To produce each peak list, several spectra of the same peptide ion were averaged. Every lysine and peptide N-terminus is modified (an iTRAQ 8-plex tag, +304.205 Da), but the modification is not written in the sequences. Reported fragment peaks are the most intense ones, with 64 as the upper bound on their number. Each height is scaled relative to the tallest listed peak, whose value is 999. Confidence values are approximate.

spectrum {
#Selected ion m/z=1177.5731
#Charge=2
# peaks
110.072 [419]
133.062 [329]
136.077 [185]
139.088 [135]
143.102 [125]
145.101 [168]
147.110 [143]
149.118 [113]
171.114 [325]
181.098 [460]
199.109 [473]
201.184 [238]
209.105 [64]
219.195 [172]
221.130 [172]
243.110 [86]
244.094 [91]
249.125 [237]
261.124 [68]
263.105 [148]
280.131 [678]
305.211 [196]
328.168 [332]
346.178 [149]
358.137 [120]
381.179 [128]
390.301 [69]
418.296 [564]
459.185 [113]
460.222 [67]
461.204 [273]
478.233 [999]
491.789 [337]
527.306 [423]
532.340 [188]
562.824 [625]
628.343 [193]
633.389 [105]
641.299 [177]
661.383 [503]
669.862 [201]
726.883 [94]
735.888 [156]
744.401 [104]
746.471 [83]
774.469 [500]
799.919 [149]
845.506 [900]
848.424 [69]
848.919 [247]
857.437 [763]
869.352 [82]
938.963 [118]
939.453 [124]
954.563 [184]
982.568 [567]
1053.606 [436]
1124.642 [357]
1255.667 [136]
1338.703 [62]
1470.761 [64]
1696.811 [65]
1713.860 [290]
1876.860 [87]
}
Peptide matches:
1) INELAHAAMTNQDYPTFN | very strong
Modifications: only the fixed ones | Elemental formula: C96[13C]7H156N27[15N]O33S | Monoisotopic mass: 2353.1315 Da | Intensity explained: 83% | Species: Escherichia coli
What each peak is: 110.072: immonium H | 133.062: y1 | 136.077: immonium Y | 171.114: internal-PT-CO | 181.098: internal-PT-H2O | 199.109: internal-PT | 209.105: internal-AH | 221.130: internal-TF-CO | 243.110: internal-NQ | 244.094: internal-NE | 249.125: internal-TF | 261.124: internal-YP | 263.105: y2-NH3 | 280.131: y2 | 305.211: whole tag | 328.168: internal-PTF-H2O | 346.178: internal-PTF | 358.137: internal-NQD | 381.179: y3 | 390.301: a1 | 418.296: b1 | 459.185: internal-TNQD | 460.222: y4-H2O | 461.204: y4-NH3 | 478.233: y4 | 532.340: b2 | 628.343: b9(2+) | 633.389: a3 | 641.299: y5 | 661.383: b3 | 669.862: b10-H2O(2+) | 726.883: b11-H2O(2+) | 735.888: b11(2+) | 746.471: a4 | 774.469: b4 | 799.919: b12(2+) | 845.506: b5 | 848.424: b13-H2O(2+) | 848.919: b13-NH3(2+) | 857.437: b13(2+) | 938.963: b14(2+) | 939.453: b14(2+) M+1 | 954.563: a6 | 982.568: b6 | 1053.606: b7 | 1124.642: b8 | 1255.667: b9 | 1338.703: b10-H2O | 1470.761: b11 | 1696.811: b13-NH3 | 1713.860: b13

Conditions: The sample was obtained from Escherichia coli. Fragmentation used: HCD.